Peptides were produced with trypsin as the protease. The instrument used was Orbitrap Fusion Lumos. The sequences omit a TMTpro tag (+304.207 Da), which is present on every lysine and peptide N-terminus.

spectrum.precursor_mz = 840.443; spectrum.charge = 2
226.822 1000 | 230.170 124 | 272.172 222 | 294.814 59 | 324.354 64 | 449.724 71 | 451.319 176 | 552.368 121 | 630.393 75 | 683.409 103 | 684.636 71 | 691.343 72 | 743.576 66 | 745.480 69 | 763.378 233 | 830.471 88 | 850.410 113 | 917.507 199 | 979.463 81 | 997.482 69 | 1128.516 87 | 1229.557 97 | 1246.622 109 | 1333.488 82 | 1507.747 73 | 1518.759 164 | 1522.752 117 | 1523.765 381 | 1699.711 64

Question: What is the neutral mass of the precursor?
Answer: Evaluating 2 × (m/z − 1.00728) gives 1678.871 Da.

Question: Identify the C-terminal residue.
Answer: Lysine [K].

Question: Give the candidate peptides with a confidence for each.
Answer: EEAESFMTK 99%

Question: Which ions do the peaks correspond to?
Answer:
451.319	y1
552.368	y2
683.409	y3
830.471	y4
917.507	y5
1246.622	y8
763.378	b4
850.410	b5
997.482	b6
1128.516	b7
1229.557	b8
979.463	b6-H2O

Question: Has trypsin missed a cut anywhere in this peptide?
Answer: Zero missed sites.

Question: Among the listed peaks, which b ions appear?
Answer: b4, b5, b6, b7 and b8.